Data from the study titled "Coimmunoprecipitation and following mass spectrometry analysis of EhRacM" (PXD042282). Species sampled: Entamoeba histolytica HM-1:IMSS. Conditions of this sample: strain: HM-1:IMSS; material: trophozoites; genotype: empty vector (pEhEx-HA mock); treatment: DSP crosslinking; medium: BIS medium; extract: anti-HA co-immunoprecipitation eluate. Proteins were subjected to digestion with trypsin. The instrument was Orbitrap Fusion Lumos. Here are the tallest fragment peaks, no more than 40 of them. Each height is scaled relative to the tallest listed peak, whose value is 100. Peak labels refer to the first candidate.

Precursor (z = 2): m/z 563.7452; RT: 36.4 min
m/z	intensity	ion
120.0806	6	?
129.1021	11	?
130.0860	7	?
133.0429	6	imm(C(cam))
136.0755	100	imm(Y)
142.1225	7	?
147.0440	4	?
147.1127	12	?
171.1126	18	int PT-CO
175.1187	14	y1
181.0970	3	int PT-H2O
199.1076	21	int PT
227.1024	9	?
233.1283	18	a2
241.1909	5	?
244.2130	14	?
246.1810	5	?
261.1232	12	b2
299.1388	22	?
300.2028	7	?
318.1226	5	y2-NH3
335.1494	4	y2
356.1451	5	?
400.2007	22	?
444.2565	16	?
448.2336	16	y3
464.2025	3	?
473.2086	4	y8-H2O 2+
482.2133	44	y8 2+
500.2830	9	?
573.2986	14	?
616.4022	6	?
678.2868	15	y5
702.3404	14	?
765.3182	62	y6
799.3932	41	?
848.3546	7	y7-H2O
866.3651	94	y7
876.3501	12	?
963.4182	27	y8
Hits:
1. YPTSDDIC[+57.0215]R (high, 99%)
Modified residues: carbamidomethylation on C8
Calculated mass: 1125.4761 Da
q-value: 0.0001
Protein match: Uncharacterized protein (EHI_050520, C4LTS5)
Organism: Entamoeba histolytica
Residues whose order the peaks leave open: none
Probable co-eluting peptide: YYPEEPTAR (2+), giving y4 444.26, y5 573.30, y6 702.34, y7 799.39